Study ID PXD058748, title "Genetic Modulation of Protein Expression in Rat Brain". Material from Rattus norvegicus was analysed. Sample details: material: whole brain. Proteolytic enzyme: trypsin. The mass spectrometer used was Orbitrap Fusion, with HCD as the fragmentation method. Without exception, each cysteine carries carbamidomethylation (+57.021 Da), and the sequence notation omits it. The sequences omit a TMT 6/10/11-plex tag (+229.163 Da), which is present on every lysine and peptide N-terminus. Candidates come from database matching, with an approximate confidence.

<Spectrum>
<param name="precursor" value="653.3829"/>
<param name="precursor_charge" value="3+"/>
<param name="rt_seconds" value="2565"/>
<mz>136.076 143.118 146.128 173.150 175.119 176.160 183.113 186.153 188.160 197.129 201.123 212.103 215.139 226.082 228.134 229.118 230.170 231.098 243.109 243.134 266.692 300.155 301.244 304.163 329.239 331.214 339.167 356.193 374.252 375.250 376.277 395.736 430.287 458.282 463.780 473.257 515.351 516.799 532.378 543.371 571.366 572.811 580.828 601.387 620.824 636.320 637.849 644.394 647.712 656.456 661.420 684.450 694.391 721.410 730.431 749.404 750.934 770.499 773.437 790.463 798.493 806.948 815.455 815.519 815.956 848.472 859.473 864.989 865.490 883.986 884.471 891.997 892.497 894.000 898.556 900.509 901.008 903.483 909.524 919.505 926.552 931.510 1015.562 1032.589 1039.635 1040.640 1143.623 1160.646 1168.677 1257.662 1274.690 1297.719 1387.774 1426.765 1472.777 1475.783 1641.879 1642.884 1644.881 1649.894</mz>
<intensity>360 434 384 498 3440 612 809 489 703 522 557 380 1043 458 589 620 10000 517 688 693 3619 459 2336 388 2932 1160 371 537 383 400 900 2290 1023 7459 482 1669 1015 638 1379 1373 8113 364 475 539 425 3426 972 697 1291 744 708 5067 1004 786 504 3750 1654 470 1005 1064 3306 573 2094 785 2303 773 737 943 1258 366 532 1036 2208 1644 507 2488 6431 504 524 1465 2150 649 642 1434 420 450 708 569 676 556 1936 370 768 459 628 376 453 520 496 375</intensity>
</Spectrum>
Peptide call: VELLNQLEEEKR 0.99
Elemental formula: C80[13C]8H150N20[15N]2O27
Calculated mass: 1957.1250 Da
Mass error: +1.0 ppm
Explained intensity: 66%
Bond coverage: 11 of 11
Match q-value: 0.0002
Neutral mass: 1957.127 Da
Order not shown by the fragments: none
Assignments:
- 175.119: y1
- 532.378: y2
- 266.692: y2^2+
- 661.420: y3
- 331.214: y3^2+
- 790.463: y4
- 395.736: y4^2+
- 919.505: y5
- 1032.589: y6
- 516.799: y6^2+
- 1160.646: y7
- 580.828: y7^2+
- 1274.690: y8
- 637.849: y8^2+
- 1387.774: y9
- 694.391: y9^2+
- 750.934: y10^2+
- 815.455: y11^2+
- 329.239: b1
- 458.282: b2
- 571.366: b3
- 684.450: b4
- 798.493: b5
- 926.552: b6
- 1039.635: b7
- 1168.677: b8
- 1297.719: b9
- 1426.765: b10
- 515.351: y2-17
- 644.394: y3-17
- 773.437: y4-17
- 1015.562: y6-17
- 1143.623: y7-17
- 1257.662: y8-17
- 806.948: y11-17^2+
- 909.524: b6-17
- 301.244: a1
- 430.287: a2
- 543.371: a3
- 656.456: a4
- 770.499: a5
- 898.556: a6
- 647.712: precursor-17^3+
- 215.139: internal-EL-28
- 228.134: internal-LN
- 243.109: internal-NQ
- 243.134: internal-EL
- 356.193: internal-LNQ
- 230.170: whole tag
- 815.956: y11^2+ 13C
- 1040.640: b7 13C